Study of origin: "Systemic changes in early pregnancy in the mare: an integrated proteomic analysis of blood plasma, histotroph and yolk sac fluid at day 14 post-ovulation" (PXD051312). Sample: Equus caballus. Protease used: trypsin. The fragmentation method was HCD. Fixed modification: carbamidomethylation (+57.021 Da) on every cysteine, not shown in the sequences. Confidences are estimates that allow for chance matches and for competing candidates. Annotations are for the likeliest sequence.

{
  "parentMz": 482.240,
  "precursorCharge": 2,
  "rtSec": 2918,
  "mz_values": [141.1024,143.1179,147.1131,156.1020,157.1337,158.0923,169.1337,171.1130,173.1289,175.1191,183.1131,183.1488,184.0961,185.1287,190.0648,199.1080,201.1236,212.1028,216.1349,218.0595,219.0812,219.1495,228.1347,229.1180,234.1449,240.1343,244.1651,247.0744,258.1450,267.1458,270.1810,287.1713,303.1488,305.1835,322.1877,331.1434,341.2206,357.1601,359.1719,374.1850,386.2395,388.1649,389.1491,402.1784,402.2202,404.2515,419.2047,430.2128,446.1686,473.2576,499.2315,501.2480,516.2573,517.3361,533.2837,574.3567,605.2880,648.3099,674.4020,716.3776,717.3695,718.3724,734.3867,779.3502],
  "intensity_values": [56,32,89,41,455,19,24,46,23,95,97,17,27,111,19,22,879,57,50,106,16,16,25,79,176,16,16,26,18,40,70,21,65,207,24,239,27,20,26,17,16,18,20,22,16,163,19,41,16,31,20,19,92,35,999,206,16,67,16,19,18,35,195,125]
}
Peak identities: {"y1 +R": 175.12, "y2 +F": 322.19, "y4 +PN": 533.28, "y4^2": 267.15, "y5 +D": 648.31, "y6 +M": 779.35, "b2 +AI": 185.13, "y1-NH3": 158.09, "y3-NH3": 419.20, "y4-NH3": 516.26, "a2": 157.13, "PNF internal": 359.17}
Best candidate: AIMDPNFR (98%)
Theoretical neutral mass: 962.4644 Da
Explained intensity: 37%
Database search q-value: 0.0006
Protein: Di-N-acetylchitobiase (CTBS, F6TSN2)